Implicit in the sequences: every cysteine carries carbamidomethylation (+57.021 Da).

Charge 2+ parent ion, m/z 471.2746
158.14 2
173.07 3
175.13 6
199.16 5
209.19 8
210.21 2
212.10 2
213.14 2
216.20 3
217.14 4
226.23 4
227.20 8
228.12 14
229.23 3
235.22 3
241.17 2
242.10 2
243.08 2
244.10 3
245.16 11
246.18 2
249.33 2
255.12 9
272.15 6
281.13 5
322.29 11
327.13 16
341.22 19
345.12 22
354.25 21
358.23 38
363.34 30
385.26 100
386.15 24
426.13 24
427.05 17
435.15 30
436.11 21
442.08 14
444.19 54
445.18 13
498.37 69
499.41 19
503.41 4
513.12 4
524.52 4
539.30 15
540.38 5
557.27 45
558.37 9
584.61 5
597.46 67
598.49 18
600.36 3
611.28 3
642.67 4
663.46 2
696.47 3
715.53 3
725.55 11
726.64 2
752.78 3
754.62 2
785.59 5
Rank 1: DTQVIPIR, firm
Modifications: none | Formula: C41H72N12O13 | Matched intensity: 63% | Bonds covered: 5 of 7
Annotated peaks: 158.14 [y1-NH3]; 175.13 [y1]; 199.16 [b2-H2O]; 217.14 [b2]; 327.13 [b3-H2O]; 345.12 [b3]; 363.34 [y6(2+)]; 385.26 [y3]; 386.15 [y3 isotope]; 426.13 [b4-H2O]; 444.19 [b4]; 445.18 [b4 isotope]; 498.37 [y4]; 499.41 [y4 isotope]; 539.30 [b5-H2O]; 557.27 [b5]; 558.37 [b5 isotope]; 597.46 [y5]; 598.49 [y5 isotope]; 725.55 [y6]; 726.64 [y6 isotope]

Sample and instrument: Organism of origin: Populus tremula x Populus alba. Sample conditions: strain: INRA 717-1B4; material: leaf; extract: chitin bead affinity pull-down, SDS-PAGE gel slice in-gel tryptic digest. Digestion protease: trypsin. Mass spectrometer used: LTQ Orbitrap Velos. MS2 resolution: low (0.5 m/z tolerance).